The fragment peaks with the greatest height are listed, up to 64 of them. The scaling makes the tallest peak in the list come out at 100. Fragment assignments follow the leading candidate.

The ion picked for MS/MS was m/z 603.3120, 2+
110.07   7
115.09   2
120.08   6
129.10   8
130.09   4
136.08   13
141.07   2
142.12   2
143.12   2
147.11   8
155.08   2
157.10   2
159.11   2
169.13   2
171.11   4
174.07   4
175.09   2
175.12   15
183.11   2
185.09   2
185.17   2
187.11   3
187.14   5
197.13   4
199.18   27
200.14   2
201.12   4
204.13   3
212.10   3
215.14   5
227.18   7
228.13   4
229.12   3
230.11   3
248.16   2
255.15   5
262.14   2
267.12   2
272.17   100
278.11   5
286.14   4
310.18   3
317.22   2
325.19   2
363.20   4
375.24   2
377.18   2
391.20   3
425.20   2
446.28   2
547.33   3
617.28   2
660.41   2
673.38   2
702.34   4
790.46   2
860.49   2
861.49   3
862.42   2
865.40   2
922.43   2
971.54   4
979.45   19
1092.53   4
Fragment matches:
272.17 y2
199.18 a2
979.45 y9
175.12 y1
136.08 Y immonium
227.18 b2
278.11 internal-GGY
255.15 y2-NH3
702.34 y6
1092.53 y10
171.11 internal-LG
228.13 internal-LGG
187.11 internal-VS
391.20 internal-LGGY
922.43 y8
377.18 internal-GGYV
865.40 y7
159.11 internal-VS-CO
143.12 internal-LG-CO
Proposed sequence: ILGGYVSEDPR - very high, 99%
PTMs: none
Precursor mass error: +0.5 ppm
Intensity explained: 62%
Cleavages seen: 7 of 10
Residues the ladder does not order: V6-D9

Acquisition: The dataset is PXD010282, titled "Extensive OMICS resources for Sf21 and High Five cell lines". Organisms in this study: Spodoptera frugiperda and Trichoplusia ni. Sample details: strain: Sf21; material: cells; extract: tryptic peptides, high pH reversed-phase prefractionated; method: MaxQuant Andromeda peak list, HCD FTMS. The digesting enzyme was trypsin. Note that fragments of known charge are reported as if singly charged.